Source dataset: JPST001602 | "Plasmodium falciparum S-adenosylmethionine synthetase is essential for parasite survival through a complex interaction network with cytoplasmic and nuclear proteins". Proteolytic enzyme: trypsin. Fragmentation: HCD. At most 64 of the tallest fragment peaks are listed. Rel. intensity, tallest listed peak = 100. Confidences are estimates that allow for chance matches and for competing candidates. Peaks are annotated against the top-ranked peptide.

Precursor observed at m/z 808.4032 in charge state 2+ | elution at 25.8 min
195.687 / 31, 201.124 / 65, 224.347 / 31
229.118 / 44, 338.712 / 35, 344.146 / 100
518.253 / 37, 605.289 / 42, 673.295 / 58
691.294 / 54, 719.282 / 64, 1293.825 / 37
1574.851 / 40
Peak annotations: 201.124 -> a2 | 229.118 -> b2 | 344.146 -> b3 | 518.253 -> y4 | 605.289 -> y5
Top candidate: DIDVNNINISQENK
Assignment confidence: 0.90
Modifications: none
Molecular formula: C66H110N20O27
Explained intensity: 45%
Order taken from the database: D1-I2, V4-I9, Q11-K14